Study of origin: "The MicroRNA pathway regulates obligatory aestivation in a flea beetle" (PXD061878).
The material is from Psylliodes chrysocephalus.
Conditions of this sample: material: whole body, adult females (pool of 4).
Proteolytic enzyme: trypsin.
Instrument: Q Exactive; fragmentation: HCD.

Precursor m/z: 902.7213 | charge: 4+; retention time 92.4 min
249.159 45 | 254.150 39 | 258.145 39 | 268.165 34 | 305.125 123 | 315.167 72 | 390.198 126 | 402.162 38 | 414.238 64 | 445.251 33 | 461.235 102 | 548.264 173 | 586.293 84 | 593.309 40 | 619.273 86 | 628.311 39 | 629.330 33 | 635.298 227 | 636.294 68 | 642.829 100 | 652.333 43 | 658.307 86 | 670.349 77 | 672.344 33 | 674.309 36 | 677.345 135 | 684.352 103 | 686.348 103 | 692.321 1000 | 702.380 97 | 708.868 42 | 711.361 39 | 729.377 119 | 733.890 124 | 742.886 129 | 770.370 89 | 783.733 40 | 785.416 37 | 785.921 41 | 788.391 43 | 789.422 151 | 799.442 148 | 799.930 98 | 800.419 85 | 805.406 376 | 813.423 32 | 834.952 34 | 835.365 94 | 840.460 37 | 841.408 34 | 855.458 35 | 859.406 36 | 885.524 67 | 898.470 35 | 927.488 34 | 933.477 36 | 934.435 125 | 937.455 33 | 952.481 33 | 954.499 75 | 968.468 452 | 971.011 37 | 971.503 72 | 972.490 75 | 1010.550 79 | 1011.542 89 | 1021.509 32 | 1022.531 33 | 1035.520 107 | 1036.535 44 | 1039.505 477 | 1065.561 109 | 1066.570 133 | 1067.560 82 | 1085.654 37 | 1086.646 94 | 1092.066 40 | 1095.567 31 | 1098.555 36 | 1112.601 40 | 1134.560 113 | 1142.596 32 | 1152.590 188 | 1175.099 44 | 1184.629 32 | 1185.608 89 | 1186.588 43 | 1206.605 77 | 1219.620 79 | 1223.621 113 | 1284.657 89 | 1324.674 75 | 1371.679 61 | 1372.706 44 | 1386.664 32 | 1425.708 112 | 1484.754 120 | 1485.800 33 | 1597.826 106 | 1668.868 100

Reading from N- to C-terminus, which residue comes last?
It is lysine (K).

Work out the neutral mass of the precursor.
The value is 3606.856 Da, the product of (m/z − 1.00728) and 4.

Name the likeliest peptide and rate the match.
* VSGGLADLLSHYASLLASQGELTTAIAYLGSSANEK: 0.99

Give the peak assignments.
mz,ion
258.15,y2-H2O
315.17,int(SGGL)
390.20,y3
402.16,int(SQGE)
414.24,b5
461.24,y4
548.26,y5
635.30,y6
642.83,b13 2+
674.31,y7-H2O
677.35,b14-H2O 2+
686.35,b14 2+
692.32,y7
733.89,b15-H2O 2+
742.89,b15 2+
788.39,y8-NH3
799.44,b16 2+
805.41,y8
834.95,b17 2+
898.47,p-NH3 4+
933.48,b19-H2O 2+
968.47,y9
971.01,b20 2+
1021.51,y10-H2O
1035.52,b21 2+
1039.51,y10
1065.56,y31 3+
1092.07,b22 2+
1134.56,y11-H2O
1142.60,b23 2+
1152.59,y11
1206.61,y12-NH3
1219.62,b25-H2O 2+
1223.62,y12
1284.66,b13
1324.67,y13
1371.68,b14
1425.71,y14
1484.75,b15
1597.83,y31 2+
1668.87,b17

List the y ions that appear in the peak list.
y3, y4, y5, y6, y7, y8, y9, y10, y11, y12, y13, y14 and y31.

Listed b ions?
b5, b13, b14, b15, b16, b17, b20, b21, b22 and b23.